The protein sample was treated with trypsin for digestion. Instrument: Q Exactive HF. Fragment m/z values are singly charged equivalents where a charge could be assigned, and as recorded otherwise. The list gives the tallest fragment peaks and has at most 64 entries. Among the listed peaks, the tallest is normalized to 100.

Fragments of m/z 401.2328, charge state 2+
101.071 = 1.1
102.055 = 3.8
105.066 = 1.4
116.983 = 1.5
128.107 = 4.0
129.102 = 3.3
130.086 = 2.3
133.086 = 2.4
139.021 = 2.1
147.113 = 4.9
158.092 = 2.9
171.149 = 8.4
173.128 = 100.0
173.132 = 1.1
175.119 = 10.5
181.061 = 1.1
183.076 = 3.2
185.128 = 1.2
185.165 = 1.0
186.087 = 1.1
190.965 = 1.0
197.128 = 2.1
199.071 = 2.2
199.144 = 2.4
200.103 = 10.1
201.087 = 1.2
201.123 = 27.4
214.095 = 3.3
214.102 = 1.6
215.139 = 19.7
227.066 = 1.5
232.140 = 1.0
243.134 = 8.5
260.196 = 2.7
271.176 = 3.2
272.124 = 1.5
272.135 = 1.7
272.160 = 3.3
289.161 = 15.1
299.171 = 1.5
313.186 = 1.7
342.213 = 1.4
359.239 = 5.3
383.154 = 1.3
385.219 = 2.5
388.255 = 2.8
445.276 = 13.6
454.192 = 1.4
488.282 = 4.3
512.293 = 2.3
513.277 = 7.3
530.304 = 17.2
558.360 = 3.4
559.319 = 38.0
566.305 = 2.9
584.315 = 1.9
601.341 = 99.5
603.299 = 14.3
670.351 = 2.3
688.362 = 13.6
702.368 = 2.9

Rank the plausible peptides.
SIAQLGGR
Probability: 0.99
Competing matches: none

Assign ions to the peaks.
173.128 = a2 | 601.341 = y6 | 201.123 = b2 | 530.304 = y5 | 289.161 = y3 | 175.119 = y1 | 200.103 = int(AQ) | 513.277 = y5-NH3 | 272.160 = b3 | 158.092 = y1-NH3 | 385.219 = y4-NH3 | 584.315 = y6-NH3 | 313.186 = int(IAQ) | 272.135 = y3-NH3 | 299.171 = int(QLG) | 185.128 = int(IA) | 101.071 = immonium Q | 232.140 = y2

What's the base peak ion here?
m/z 173.128 is identified as a2, representing the first 2 residues (SI), charge 1+, minus CO.

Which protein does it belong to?
ATP synthase subunit b (atpF, P27181), residues 172 to 179.

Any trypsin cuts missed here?
Zero.